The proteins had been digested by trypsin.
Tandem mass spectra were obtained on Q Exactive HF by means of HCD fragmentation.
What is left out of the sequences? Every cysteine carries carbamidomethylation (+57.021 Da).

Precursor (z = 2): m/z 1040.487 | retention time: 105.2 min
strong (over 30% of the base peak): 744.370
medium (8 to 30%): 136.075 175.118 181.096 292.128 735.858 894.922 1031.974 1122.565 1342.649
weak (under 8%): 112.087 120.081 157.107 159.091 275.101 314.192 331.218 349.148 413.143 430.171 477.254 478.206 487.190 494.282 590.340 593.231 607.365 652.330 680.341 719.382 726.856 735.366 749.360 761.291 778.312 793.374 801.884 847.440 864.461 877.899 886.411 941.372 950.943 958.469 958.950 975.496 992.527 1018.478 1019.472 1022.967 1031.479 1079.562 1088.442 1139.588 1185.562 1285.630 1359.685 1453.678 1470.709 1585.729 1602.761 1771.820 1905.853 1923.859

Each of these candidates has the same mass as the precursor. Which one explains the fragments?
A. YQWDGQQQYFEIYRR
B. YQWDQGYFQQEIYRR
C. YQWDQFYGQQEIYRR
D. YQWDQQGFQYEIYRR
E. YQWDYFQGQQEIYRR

Answer: B
Totals of matched b and y ions: 14 for A, 21 for B, 18 for C, 15 for D and 16 for E.

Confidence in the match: firm, 99%
Peaks accounted for:
y11++ 744.370
y1 175.118
b2 292.128
y11-NH3++ 735.858
Imm-Y 136.075
precursor-NH3++ 1031.974
y8-NH3 1122.565
y10-NH3 1342.649
y13++ 894.922
y7-NH3 975.496
y3-NH3 477.254
y11-H2O++ 735.366
Imm-W 159.091
precursor-H2O++ 1031.479
y6-NH3 847.440
y10++ 680.341
y4 607.365
b2-NH3 275.101
y12++ 801.884
y4-NH3 590.340
y11-NH3 1470.709
int. QWD 430.171
y5-NH3 719.382
y12-NH3 1585.729
y2-NH3 314.192
b4 593.231
y13-NH3++ 886.411
y9-NH3 1285.630
y12-NH3++ 793.374
y14++ 958.950
y13-NH3 1771.820
Imm-F 120.081
Imm-R-NH3 112.087
y10 1359.685
b14 1905.853
b3 478.206
b6 778.312
y1-H2O 157.107
y8 1139.588
y6 864.461
y3 494.282
y7 992.527
b6-NH3 761.291
b7 941.372
int. WDQG 487.190
int. QGY 349.148
y12 1602.761
y2 331.218
b8 1088.442